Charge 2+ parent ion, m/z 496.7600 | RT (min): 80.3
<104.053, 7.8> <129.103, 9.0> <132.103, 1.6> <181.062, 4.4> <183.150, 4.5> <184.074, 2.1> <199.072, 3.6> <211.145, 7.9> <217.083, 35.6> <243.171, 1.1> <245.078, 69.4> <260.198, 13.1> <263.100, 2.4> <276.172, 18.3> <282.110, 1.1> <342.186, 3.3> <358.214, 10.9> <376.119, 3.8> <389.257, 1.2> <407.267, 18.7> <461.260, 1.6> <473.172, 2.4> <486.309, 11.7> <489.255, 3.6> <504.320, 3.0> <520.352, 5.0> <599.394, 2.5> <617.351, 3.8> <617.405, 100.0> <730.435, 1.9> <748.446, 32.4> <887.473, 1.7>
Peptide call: DEMPIFKL
Confidence in the match: 0.99
Mods: none
Error: +0.6 ppm
Backbone bonds with an ion: 6 of 7
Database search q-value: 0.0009
Protein: E3 ubiquitin-protein ligase DZIP3 (DZIP3, Q86Y13)
Location: 381-388
Taxon: Homo sapiens
Order not fixed by the main ion series: D1-E2
Peak annotations:
m/z 104.05: immonium M
m/z 132.10: y1
m/z 183.15: int PI-CO
m/z 211.15: int PI
m/z 217.08: a2
m/z 243.17: y2-NH3
m/z 245.08: b2
m/z 260.20: y2
m/z 276.17: int FK
m/z 342.19: int MPI
m/z 358.21: int PIF
m/z 376.12: b3
m/z 389.26: y3-H2O
m/z 407.27: y3
m/z 473.17: b4
m/z 486.31: int PIFK
m/z 489.26: int MPIF
m/z 520.35: y4
m/z 617.41: y5
m/z 748.45: y6

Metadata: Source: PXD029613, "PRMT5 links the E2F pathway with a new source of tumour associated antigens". Organism of origin: Homo sapiens. Recorded for this sample: strain: HCT116; material: colon cancer cells. Digestion protocol: none (no protease). The spectra were recorded on Orbitrap Fusion Lumos.